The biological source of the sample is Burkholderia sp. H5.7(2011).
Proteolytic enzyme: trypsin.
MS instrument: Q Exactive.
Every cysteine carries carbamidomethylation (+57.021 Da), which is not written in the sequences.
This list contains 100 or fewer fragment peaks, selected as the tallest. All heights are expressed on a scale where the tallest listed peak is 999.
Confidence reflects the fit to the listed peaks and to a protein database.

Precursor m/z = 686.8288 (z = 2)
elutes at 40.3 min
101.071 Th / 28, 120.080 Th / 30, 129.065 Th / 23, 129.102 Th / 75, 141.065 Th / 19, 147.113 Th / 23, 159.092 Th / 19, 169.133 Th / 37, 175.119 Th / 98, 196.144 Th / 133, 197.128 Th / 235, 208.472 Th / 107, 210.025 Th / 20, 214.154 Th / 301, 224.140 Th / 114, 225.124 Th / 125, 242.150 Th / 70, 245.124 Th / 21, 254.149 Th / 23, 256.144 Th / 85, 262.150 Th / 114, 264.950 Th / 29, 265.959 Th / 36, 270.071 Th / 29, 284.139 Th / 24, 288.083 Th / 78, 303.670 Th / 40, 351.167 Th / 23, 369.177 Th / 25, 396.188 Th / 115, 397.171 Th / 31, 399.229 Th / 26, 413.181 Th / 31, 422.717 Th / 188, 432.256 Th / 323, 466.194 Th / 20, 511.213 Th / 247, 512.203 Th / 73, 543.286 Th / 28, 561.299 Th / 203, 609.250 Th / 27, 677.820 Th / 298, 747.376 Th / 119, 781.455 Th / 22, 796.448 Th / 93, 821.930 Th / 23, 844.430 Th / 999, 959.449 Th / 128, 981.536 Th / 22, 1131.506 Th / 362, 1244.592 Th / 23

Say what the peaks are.
175.119 is y1 +R | 262.150 is y2 +S | 432.256 is y4 +GI | 561.299 is y5 +E | 747.376 is y6 +W | 844.430 is y7 +P | 422.717 is y7 2+ | 959.449 is y8 +D | 1131.506 is y10 +GD | 1244.592 is y11 +L | 242.150 is b2 +QL | 245.124 is y2-NH3 | 543.286 is y5-H2O | 224.140 is b2-H2O | 225.124 is b2-NH3 | 396.188 is b4-H2O | 397.171 is b4-NH3 | 511.213 is b5-H2O | 512.203 is b5-NH3 | 609.250 is b6-NH3 | 101.071 is a1 | 214.154 is a2 | 677.820 is precursor-H2O 2+ | 256.144 is internal PW-CO | 284.139 is internal PW | 288.083 is internal GDD | 413.181 is internal PWE | 159.092 is Imm-W

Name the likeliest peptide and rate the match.
QLGDDPWEGISR (prob. 0.99)

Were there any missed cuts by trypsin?
Missed sites: 0.